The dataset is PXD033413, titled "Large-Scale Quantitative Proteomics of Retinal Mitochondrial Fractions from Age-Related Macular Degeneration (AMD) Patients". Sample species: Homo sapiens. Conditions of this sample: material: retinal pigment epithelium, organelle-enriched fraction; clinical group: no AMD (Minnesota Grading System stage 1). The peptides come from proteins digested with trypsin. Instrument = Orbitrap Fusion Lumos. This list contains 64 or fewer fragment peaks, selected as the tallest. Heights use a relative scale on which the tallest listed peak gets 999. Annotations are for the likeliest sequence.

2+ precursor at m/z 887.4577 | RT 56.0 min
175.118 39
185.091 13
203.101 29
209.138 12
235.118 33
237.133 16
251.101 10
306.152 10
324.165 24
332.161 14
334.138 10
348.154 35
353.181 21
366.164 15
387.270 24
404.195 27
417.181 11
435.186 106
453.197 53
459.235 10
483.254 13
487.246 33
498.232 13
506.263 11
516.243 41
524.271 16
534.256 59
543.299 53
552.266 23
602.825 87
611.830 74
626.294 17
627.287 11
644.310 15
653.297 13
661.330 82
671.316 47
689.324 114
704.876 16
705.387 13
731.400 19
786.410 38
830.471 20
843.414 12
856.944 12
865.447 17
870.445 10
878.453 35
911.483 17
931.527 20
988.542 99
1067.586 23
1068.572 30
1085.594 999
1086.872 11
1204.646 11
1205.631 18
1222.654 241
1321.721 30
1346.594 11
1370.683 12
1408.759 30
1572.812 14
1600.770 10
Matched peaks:
  175.118 y1
  387.270 y3
  731.400 y6
  830.471 y7
  931.527 y8
  988.542 y9
  1085.594 y10
  543.299 y10^2
  1222.654 y11
  611.830 y11^2
  1321.721 y12
  1408.759 y13
  704.876 y13^2
  786.410 y14^2
  203.101 b2
  366.164 b3
  453.197 b4
  552.266 b5
  689.324 b6
  1067.586 y10-18
  1068.572 y10-17
  1204.646 y11-18
  1205.631 y11-17
  602.825 y11-18^2
  185.091 b2-18
  348.154 b3-18
  435.186 b4-18
  534.256 b5-18
  671.316 b6-18
  524.271 a5
  661.330 a6
  878.453 p-18^2
  209.138 internal-VH-28
  235.118 internal-HP
  237.133 internal-VH
  251.101 internal-YS
  324.165 internal-SVH
  483.254 internal-PGTVQ
Shortlist:
1) TTYSVHPGTVQSELVR - confident
Formula: C77H124N22O26; Calculated monoisotopic mass: 1772.9057 Da; Precursor error: -2.7 ppm; Bonds covered: 11 of 15; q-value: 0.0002; Source protein: Retinol dehydrogenase 11 (RDH11, Q8TC12); Organism: Homo sapiens; Specificity: one end was not made by the enzyme